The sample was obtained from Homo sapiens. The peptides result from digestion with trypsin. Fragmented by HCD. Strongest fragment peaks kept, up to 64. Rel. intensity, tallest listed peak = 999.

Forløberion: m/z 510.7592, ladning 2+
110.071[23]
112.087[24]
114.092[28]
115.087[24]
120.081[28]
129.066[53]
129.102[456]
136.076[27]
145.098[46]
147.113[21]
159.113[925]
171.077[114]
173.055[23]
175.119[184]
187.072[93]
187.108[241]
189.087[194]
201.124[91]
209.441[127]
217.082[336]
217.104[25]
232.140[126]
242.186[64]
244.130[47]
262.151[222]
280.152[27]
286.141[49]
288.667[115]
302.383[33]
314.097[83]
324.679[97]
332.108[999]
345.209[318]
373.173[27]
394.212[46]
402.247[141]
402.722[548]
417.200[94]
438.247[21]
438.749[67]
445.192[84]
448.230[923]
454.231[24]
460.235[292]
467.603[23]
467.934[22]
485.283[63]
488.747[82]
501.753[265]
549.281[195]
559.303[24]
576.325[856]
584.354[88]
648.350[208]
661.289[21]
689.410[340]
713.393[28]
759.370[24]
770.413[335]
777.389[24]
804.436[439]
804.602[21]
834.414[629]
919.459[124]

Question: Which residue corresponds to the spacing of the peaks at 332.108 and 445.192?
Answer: For a gap of 113.084, the match is leucine or isoleucine (L/I), with residue mass 113.084.

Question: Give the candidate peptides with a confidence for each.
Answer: TDDLKWSR [0.99]

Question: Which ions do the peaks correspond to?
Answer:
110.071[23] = ?
112.087[24] = imm R-NH3
114.092[28] = ?
115.087[24] = ?
120.081[28] = ?
129.066[53] = ?
129.102[456] = ?
136.076[27] = ?
145.098[46] = ?
147.113[21] = ?
159.113[925] = ?
171.077[114] = ?
173.055[23] = ?
175.119[184] = y1
187.072[93] = ?
187.108[241] = ?
189.087[194] = a2
201.124[91] = ?
209.441[127] = ?
217.082[336] = b2
217.104[25] = ?
232.140[126] = ?
242.186[64] = int(LK)
244.130[47] = ?
262.151[222] = y2
280.152[27] = y4-NH3^2
286.141[49] = ?
288.667[115] = y4^2
302.383[33] = ?
314.097[83] = b3-H2O
324.679[97] = ?
332.108[999] = b3
345.209[318] = y5^2
373.173[27] = ?
394.212[46] = y6-NH3^2
402.247[141] = ?
402.722[548] = y6^2
417.200[94] = a4
438.247[21] = ?
438.749[67] = ?
445.192[84] = b4
448.230[923] = y3
454.231[24] = ?
460.235[292] = y7^2
467.603[23] = ?
467.934[22] = ?
485.283[63] = ?
488.747[82] = ?
501.753[265] = prec-H2O^2
549.281[195] = ?
559.303[24] = y4-NH3
576.325[856] = y4
584.354[88] = ?
648.350[208] = ?
661.289[21] = ?
689.410[340] = y5
713.393[28] = ?
759.370[24] = b6
770.413[335] = ?
777.389[24] = ?
804.436[439] = y6
804.602[21] = ?
834.414[629] = ?
919.459[124] = y7

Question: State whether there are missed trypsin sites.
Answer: The count is 1, after K5.

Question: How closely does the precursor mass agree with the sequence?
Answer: The computed m/z is 510.7591; the error is therefore +0.2 ppm.